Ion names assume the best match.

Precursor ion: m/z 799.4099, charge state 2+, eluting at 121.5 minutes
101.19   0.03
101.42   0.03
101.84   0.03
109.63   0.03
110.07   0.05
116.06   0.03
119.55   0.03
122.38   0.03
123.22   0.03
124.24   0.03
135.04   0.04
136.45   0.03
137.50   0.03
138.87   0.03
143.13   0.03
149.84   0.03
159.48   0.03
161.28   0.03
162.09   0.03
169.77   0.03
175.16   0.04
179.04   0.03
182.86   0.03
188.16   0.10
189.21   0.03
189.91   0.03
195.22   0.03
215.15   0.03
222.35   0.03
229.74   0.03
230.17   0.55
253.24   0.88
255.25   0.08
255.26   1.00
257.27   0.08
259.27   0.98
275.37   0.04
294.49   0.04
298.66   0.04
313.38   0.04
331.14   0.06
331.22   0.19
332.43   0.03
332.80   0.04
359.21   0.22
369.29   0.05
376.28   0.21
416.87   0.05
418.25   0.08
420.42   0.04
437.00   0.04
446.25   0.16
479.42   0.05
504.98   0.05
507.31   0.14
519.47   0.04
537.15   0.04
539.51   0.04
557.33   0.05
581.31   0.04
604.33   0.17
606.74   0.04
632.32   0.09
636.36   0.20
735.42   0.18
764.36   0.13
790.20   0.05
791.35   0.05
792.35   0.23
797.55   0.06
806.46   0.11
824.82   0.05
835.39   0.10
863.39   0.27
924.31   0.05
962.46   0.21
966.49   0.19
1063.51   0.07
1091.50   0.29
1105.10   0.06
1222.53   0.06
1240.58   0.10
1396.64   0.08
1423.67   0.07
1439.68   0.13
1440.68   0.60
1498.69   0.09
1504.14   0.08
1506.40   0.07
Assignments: y(1) +K(+229.16) 376.28, y(2) +M 507.31, y(3) +E 636.36, y(4) +V 735.42, y(5) +A 806.46, y(6) +C(+57.02) 966.49, b(1) +(+229.16)-E 359.21, b(2) +S 446.25, b(3) +W 632.32, b(4) +C(+57.02) 792.35, b(5) +A 863.39, b(6) +V 962.46, b(7) +E 1091.50, b(8) +M 1222.53, a(1) 331.22, a(2) 418.25, a(3) 604.33, a(4) 764.36, a(5) 835.39, a(7) 1063.51, int. C(+57.02)AV 331.14, cleaved tag 230.17
Call: (+229.16)-ESWC(+57.02)AVEMK(+229.16) - 99%
Elemental formula: C64[13C]8H114N14[15N]2O20S2; Precursor mass error: +0.4 ppm; Share of listed intensity explained: 38%; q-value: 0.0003

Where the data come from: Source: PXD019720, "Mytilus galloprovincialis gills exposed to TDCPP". Source species: Mytilus galloprovincialis. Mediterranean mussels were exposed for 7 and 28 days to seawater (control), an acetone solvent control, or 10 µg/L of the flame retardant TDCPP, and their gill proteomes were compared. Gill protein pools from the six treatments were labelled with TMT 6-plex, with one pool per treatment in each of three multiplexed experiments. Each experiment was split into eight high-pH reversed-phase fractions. Sample details: run type: fraction series; material: gills; mixed conditions: control, solvent control (acetone) and TDCPP 10 µg/L at 7 and 28 days; extract: high pH reversed-phase peptide fraction; fraction: fraction 4. The peptides come from proteins digested with trypsin. Note that the instrument was LTQ Orbitrap Elite.